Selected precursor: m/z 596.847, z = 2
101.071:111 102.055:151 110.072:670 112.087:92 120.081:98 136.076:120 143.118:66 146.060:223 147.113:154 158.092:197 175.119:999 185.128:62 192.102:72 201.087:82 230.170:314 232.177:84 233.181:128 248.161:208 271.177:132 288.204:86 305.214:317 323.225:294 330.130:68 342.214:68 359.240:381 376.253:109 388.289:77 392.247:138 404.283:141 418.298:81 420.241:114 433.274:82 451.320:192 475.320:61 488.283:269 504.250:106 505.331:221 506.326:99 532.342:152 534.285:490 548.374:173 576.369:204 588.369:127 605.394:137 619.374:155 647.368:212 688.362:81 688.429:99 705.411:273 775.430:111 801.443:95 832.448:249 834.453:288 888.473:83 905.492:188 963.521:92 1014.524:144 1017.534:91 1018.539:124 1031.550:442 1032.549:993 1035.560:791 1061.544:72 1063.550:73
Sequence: (+304.21)-SLAEEALR (prob. 0.99)
Explained intensity: 35%; Backbone bonds with an ion: 7 of 7; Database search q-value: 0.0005; Source protein: F-box/SPRY domain-containing protein 1 (FBXO45, P0C2W1); Observed mass: 1191.679 Da; Order not shown by the fragments: none
Assignments: [(175.119, "y(1)"), (288.204, "y(2)"), (359.240, "y(3)"), (488.283, "y(4)"), (688.362, "y(6)"), (801.443, "y(7)"), (392.247, "b(1)"), (505.331, "b(2)"), (576.369, "b(3)"), (705.411, "b(4)"), (834.453, "b(5)"), (905.492, "b(6)"), (158.092, "y(1)-NH3"), (271.177, "y(2)-NH3"), (342.214, "y(3)-NH3"), (548.374, "a(3)"), (330.130, "internal-AEE"), (102.055, "imm(E)"), (112.087, "imm(R-NH3)"), (305.214, "whole tag")]

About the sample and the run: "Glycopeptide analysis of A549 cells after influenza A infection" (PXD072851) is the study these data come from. Sample conditions: organism: Homo sapiens; influenza A virus; strain: A549; material: cells; fraction: F14. Protease used: trypsin. The experiment used HCD for fragmentation.